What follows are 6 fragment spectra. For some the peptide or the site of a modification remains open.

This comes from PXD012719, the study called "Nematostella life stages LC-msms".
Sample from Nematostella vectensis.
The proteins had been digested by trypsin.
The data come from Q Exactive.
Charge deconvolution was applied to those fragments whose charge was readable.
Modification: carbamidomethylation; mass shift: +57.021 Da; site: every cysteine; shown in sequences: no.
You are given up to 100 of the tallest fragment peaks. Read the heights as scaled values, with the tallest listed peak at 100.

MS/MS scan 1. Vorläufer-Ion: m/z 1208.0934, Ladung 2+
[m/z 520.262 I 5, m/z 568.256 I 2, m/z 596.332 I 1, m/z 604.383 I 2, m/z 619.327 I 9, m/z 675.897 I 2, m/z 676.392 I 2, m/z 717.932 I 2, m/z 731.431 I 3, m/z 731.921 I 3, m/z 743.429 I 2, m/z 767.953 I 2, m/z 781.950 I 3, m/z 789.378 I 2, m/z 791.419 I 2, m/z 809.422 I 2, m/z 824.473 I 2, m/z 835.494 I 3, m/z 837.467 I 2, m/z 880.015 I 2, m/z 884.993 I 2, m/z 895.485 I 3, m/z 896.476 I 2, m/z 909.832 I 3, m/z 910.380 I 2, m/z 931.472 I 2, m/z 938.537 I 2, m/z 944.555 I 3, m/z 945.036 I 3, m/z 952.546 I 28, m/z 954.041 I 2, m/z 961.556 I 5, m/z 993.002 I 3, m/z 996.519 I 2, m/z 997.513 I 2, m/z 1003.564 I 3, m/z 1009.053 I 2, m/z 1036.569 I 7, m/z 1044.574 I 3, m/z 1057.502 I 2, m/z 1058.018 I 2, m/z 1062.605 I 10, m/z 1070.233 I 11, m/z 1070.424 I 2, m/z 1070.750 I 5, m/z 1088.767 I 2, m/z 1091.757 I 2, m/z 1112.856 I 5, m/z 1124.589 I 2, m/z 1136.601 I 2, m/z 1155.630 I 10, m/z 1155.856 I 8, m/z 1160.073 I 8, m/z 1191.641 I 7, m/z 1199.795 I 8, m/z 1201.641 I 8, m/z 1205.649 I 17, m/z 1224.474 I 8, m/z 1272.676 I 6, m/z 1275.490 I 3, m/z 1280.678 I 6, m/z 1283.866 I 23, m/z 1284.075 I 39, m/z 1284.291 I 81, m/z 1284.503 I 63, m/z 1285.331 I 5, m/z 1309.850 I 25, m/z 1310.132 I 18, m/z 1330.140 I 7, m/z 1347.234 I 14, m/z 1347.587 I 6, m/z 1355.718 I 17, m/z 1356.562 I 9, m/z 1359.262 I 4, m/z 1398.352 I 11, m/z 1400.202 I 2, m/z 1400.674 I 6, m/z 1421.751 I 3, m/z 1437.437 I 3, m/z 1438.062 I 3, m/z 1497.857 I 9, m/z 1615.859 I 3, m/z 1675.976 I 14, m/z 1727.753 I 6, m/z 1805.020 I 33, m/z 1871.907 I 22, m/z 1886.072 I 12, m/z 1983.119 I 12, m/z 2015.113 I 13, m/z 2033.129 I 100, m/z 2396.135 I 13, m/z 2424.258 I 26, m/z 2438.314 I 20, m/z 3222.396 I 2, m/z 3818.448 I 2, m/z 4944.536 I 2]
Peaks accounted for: none made
Potential peptides: no confident match
Measured neutral mass: 2414.172 Da

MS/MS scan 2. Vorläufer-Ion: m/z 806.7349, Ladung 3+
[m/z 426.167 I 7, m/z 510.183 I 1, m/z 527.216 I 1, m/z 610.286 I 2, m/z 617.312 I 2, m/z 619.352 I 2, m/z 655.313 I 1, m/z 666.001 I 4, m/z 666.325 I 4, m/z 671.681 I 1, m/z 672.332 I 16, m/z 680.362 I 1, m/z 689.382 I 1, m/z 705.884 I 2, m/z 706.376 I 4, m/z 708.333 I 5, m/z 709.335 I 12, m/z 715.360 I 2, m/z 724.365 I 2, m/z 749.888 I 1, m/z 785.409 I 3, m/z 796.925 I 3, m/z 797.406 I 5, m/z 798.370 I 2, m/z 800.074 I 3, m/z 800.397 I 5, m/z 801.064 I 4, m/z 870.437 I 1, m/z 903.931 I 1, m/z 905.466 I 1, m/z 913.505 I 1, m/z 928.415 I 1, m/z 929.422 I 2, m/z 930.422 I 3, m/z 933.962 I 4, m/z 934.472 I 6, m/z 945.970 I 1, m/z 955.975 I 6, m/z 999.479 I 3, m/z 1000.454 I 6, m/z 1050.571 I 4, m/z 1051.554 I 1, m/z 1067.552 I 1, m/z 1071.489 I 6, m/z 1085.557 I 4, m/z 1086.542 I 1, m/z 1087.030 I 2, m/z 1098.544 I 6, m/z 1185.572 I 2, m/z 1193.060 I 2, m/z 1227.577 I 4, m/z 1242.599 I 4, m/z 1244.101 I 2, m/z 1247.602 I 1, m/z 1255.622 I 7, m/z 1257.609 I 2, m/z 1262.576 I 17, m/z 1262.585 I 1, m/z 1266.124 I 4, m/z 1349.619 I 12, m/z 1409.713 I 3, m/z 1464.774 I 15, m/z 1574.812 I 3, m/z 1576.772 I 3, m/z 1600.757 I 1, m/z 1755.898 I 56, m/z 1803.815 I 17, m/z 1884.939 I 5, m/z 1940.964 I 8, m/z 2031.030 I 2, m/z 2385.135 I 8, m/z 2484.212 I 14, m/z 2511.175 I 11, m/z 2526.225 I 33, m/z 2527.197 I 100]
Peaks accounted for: none made
Potential peptides: no confident match
Measured neutral mass: 2417.183 Da

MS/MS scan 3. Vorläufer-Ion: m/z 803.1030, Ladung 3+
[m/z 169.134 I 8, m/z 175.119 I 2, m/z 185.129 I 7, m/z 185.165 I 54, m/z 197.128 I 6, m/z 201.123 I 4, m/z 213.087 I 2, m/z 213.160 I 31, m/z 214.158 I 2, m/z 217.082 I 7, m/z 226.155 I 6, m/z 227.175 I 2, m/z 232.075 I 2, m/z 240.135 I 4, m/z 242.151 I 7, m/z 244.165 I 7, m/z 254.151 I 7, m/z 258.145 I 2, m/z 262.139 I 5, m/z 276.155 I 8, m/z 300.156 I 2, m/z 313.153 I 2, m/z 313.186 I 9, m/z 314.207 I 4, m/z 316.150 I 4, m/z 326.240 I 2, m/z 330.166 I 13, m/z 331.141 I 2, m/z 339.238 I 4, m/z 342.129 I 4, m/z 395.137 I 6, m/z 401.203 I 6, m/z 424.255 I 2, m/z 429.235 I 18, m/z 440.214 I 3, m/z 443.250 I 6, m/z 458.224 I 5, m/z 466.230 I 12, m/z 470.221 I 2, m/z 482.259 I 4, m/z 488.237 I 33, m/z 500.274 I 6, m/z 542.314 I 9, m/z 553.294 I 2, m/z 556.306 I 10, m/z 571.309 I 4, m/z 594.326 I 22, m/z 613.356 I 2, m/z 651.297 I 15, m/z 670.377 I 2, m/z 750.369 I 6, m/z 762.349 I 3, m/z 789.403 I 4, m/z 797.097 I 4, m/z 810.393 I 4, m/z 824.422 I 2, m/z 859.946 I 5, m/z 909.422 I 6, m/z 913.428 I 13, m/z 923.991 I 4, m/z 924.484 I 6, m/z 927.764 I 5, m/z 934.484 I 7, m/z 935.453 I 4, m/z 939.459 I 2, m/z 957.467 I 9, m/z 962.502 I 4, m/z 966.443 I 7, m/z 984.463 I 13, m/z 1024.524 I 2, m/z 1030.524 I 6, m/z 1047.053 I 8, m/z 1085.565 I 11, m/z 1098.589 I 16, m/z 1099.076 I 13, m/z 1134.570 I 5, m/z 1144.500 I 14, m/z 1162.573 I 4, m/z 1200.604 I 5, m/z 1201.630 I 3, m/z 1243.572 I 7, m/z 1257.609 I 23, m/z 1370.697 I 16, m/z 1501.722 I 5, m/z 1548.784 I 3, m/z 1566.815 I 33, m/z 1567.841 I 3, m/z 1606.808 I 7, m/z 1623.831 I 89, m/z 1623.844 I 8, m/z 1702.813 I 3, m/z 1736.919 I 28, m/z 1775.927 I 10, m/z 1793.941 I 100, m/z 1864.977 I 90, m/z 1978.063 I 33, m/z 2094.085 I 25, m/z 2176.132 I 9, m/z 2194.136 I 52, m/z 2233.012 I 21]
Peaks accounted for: none made
Potential peptides: unidentified
Measured neutral mass: 2406.287 Da

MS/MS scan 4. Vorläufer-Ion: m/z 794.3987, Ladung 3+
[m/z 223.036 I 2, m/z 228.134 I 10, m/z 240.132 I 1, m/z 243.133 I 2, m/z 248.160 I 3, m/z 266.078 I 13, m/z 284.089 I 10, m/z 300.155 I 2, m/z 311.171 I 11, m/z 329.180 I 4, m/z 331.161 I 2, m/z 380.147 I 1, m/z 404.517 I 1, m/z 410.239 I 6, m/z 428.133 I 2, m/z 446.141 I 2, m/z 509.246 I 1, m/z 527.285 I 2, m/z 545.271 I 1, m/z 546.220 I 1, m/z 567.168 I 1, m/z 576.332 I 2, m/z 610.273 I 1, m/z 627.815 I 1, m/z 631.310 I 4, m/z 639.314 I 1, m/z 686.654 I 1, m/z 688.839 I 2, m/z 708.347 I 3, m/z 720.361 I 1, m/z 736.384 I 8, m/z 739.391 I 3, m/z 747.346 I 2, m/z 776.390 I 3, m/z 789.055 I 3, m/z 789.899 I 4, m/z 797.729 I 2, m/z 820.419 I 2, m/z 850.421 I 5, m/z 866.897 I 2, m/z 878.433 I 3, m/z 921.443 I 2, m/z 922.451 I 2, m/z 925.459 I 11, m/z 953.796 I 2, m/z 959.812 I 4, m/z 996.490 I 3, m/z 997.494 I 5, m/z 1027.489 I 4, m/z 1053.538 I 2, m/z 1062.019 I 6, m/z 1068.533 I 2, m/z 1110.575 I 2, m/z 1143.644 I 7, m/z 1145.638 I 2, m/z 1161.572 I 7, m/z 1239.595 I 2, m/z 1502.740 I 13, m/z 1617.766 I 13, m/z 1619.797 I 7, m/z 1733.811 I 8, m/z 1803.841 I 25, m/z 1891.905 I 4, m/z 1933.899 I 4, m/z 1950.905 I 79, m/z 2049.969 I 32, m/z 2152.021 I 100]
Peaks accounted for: none made
Potential peptides: unknown
Measured neutral mass: 2380.174 Da

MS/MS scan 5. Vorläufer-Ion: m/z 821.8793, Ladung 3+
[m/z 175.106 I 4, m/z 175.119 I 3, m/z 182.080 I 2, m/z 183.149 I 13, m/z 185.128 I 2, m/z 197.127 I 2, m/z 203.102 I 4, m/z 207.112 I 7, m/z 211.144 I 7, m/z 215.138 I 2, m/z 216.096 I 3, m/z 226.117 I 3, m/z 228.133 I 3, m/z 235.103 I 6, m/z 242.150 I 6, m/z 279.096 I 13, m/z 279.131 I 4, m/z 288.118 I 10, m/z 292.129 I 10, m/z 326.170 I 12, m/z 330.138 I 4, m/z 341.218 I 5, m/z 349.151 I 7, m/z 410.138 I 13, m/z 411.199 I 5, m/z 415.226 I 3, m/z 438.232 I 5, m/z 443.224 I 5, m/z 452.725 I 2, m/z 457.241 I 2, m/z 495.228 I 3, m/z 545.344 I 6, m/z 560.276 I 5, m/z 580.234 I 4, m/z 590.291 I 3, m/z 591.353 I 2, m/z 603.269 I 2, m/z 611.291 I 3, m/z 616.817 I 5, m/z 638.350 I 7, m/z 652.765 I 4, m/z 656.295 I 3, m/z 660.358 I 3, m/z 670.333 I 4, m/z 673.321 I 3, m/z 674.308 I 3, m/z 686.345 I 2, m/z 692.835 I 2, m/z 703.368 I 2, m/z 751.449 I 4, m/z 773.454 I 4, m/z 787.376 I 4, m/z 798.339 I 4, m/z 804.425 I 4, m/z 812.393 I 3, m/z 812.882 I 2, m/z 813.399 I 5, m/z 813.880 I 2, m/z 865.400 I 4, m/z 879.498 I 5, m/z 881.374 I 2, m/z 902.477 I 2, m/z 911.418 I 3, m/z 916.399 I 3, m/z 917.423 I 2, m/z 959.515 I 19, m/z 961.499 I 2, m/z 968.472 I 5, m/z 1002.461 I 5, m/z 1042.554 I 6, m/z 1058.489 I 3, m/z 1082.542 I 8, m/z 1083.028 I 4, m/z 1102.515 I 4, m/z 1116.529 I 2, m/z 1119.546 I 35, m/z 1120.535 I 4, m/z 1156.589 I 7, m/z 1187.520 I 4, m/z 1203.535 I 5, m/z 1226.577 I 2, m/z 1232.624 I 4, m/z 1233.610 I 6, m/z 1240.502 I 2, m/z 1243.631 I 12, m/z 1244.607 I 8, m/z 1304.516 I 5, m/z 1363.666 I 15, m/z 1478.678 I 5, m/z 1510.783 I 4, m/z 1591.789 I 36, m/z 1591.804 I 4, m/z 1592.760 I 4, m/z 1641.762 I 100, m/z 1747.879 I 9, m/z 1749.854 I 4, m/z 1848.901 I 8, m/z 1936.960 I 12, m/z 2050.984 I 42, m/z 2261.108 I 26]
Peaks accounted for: none made
Potential peptides: no peptide assigned
Measured neutral mass: 2462.616 Da

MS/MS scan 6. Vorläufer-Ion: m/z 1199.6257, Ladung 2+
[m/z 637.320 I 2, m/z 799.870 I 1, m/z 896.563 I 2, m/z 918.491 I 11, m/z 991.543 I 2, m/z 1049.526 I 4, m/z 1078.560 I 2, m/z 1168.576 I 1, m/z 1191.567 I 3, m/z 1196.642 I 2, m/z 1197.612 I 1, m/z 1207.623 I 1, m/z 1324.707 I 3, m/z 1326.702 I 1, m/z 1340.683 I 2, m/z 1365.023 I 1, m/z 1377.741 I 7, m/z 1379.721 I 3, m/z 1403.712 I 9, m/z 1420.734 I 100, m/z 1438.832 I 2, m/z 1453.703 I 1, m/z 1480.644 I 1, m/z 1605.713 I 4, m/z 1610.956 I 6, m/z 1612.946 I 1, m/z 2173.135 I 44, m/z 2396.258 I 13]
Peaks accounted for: none made
Potential peptides: unidentified
Measured neutral mass: 2397.237 Da